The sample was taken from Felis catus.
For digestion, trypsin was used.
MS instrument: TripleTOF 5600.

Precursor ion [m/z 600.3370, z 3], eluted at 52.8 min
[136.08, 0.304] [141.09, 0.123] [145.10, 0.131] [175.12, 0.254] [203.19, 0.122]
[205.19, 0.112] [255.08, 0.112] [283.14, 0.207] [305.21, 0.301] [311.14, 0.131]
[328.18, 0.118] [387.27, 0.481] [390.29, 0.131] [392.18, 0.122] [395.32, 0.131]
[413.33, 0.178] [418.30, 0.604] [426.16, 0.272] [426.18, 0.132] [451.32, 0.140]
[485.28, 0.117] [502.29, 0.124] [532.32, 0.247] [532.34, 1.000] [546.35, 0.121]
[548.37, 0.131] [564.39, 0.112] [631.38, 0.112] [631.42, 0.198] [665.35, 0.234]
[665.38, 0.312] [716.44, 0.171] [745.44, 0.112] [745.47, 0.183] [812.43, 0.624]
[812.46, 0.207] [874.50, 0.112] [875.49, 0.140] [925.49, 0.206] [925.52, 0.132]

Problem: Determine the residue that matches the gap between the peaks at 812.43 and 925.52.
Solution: The spacing of 113.09 matches leucine or isoleucine (L/I), whose residue mass is 113.08.

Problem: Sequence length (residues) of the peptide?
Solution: The peptide has 12 residues.

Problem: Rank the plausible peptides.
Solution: (itraq8)-INVNEIFYDLVR (confidence 0.99)

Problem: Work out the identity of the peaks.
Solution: b2 = 532.34, y6 = 812.43, b1 = 418.30, y3 = 387.27, imm Y = 136.08, internal FYD = 426.16, y1 = 175.12, internal FY-CO = 283.14, b3 = 631.42, y7 = 925.52, internal FY = 311.14, y4-NH3 = 485.28, b5 = 874.50

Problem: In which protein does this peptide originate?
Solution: small monomeric GTPase (RAP1B, A0ABI7WVY0), residues 152 to 163; the same sequence is also encoded elsewhere (other genes: 1).

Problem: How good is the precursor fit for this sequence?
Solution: Theoretical m/z = 600.3383, thus error = -2.2 ppm.